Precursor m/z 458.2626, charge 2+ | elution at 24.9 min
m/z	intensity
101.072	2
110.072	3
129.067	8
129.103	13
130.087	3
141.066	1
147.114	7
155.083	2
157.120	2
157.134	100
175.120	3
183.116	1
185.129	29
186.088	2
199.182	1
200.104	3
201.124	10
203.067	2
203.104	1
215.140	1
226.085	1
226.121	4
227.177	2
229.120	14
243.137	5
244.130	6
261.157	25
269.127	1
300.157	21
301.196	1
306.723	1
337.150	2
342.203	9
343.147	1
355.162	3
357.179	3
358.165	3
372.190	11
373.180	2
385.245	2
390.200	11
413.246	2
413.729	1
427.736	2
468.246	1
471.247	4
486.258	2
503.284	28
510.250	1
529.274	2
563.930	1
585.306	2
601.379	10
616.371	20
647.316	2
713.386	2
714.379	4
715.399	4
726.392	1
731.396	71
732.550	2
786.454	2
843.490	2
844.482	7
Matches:
- ALDILENK [secure]
Modified residues: none
Elemental formula: C40H70N10O14
Precursor mass error: +3.7 ppm
Measured neutral mass: 914.511 Da
Matched peaks:
101.072	2	none
110.072	3	none
129.067	8	none
129.103	13	y1-H2O
130.087	3	y1-NH3
141.066	1	none
147.114	7	y1
155.083	2	none
157.120	2	none
157.134	100	a2
175.120	3	none
183.116	1	none
185.129	29	b2
186.088	2	none
199.182	1	internal IL-CO
200.104	3	none
201.124	10	internal LD-CO
203.067	2	none
203.104	1	none
215.140	1	internal LE-CO
226.085	1	none
226.121	4	none
227.177	2	internal IL
229.120	14	internal LD
243.137	5	internal LE
244.130	6	y2-NH3
261.157	25	y2
269.127	1	none
300.157	21	b3
301.196	1	none
306.723	1	none
337.150	2	none
342.203	9	internal LDI
343.147	1	none
355.162	3	none
357.179	3	internal LEN
358.165	3	none
372.190	11	y3-H2O
373.180	2	none
385.245	2	a4
390.200	11	y3
413.246	2	b4
413.729	1	none
427.736	2	none
468.246	1	none
471.247	4	internal DILE
486.258	2	y4-NH3
503.284	28	y4
510.250	1	none
529.274	2	none
563.930	1	none
585.306	2	none
601.379	10	none
616.371	20	y5
647.316	2	none
713.386	2	y6-H2O
714.379	4	none
715.399	4	none
726.392	1	none
731.396	71	y6
732.550	2	none
786.454	2	none
843.490	2	none
844.482	7	y7

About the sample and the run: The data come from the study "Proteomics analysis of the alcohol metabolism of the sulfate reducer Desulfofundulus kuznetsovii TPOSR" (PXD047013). Sample species: Desulfofundulus sp. TPOSR. The sample: strain: TPOSR (DSM 110707); genome: GCF_011393055.1; material: cells; treatment: lactate (20 mM) as electron donor; time: mid-exponential phase. Digestion enzyme: trypsin. Fragmentation was carried out by HCD, with Orbitrap Exploris 480 as the instrument.